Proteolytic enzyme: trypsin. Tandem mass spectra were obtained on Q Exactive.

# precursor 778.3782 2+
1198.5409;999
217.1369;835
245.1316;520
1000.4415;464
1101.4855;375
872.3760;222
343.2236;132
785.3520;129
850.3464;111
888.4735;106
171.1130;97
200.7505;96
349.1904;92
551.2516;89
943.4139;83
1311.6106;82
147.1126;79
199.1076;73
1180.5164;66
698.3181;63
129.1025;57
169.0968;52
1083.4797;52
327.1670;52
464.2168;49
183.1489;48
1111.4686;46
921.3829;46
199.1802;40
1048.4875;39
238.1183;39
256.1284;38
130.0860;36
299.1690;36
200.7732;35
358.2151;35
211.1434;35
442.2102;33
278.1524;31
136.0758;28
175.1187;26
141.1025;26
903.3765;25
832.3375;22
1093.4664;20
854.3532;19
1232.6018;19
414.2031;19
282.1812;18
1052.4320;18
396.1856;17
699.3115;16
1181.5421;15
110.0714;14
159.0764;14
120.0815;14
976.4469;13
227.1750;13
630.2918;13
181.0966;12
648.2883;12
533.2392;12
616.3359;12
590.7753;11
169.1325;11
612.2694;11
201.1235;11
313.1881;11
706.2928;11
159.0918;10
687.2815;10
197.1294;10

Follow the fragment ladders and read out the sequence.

Since the precursor at m/z 778.3782 has charge 2+, its neutral mass is 1554.742 Da.

Series: y; read from: C-terminus; start: water plus a proton (19.018):
y1 147.1126: +128.0948 = K
y2 278.1524: +131.0398 = M
y3 349.1904: +71.0380 = A
y4 464.2168: +115.0264 = D
y5 551.2516: +87.0348 = S
y6 698.3181: +147.0665 = F
y7 785.3520: +87.0339 = S
y8 872.3760: +87.0240 = S
y9 943.4139: +71.0379 = A
y10 1000.4415: +57.0276 = G
y11 1101.4855: +101.0440 = T
y12 1198.5409: +97.0554 = P
y13 1311.6106: +113.0697 = L/I
From the last y ion to the whole peptide (MH+): 244.14 = a gap that may be F + P, or L/I + M (this step gives no order)

b series, read from the N-terminus, starting from a proton (1.007):
b2 245.1316: +244.1243 = a gap that may be F + P, or L/I + M (this step gives no order)
b3 358.2151: +113.0835 = L/I

Result: <gap 244.1243>LPTGASSFSDAMK, incomplete where a mass is shown. Read L as L or I.

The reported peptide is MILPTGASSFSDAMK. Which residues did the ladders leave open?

MI weighs 244.125, for the gap of 244.1243.
The whole peptide comes to 1554.742 Da, against 1554.742 measured.

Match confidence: 99%
Explained peaks:
147.1126 y1
278.1524 y2
349.1904 y3
464.2168 y4
551.2516 y5
698.3181 y6
785.3520 y7
872.3760 y8
943.4139 y9
1000.4415 y10
1101.4855 y11
1198.5409 y12
1311.6106 y13
245.1316 b2
358.2151 b3
129.1025 y1-18
130.0860 y1-17
533.2392 y5-18
1083.4797 y11-18
1180.5164 y12-18
590.7753 y12-18^2
217.1369 a2
159.0764 int TG
171.1130 int PT-28
181.0966 int PT-18
183.1489 int LP-28
199.1076 int PT
199.1802 int IL-28
211.1434 int LP
227.1750 int IL
238.1183 int PTG-18
256.1284 int PTG
327.1670 int PTGA
120.0815 imm(F)